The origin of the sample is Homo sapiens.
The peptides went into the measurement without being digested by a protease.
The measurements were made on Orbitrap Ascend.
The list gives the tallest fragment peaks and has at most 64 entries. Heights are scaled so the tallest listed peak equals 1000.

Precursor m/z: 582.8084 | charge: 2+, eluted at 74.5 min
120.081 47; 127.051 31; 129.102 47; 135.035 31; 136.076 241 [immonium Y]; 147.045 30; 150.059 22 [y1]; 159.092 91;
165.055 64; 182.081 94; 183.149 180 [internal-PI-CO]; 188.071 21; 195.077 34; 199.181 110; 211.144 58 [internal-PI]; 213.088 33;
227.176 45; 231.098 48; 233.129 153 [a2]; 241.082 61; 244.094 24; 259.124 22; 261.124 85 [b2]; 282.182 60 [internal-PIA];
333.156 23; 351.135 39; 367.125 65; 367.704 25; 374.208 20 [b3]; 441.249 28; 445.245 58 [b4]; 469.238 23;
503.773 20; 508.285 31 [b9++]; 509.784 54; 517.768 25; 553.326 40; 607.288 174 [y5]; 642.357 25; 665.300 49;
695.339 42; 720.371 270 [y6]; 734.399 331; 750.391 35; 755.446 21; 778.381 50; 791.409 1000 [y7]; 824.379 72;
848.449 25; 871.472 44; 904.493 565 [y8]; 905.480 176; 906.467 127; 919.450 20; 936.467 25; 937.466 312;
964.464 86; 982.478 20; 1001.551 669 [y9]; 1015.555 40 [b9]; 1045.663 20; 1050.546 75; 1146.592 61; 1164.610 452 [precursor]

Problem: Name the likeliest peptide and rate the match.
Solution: YPIALTRAEM
Confidence in the match: 0.99